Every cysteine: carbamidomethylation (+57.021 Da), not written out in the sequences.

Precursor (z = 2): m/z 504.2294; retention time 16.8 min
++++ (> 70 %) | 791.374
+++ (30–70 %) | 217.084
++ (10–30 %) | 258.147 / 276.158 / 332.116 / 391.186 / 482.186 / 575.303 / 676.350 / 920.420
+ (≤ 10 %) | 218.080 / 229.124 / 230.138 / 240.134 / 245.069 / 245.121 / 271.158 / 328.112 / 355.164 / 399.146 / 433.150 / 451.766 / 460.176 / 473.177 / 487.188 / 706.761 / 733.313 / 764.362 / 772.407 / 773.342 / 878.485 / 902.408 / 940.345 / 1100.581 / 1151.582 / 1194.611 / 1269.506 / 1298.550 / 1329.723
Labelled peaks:
mz,ion
791.374,y7+
217.084,b2+
676.350,y6+
276.158,y2+
391.186,y3+
575.303,y5+
258.147,y2-H2O+
920.420,y8+
433.150,b4+
902.408,y8-H2O+
First choice: SEDTAIDEK - near certain
Theoretical neutral mass: 1006.4455 Da
Share of listed intensity explained: 64%
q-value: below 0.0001
Precursor neutral mass: 1006.444 Da

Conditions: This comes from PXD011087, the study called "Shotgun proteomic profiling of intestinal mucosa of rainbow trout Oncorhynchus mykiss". Derived from Oncorhynchus mykiss. The sample: material: posterior intestinal mucosa; treatment: Yersinia ruckeri biotype 1 (CSF007-82) bath exposure; time: 3 days post exposure; extract: FASP tryptic digest. Protease used: trypsin. Run on TripleTOF 5600.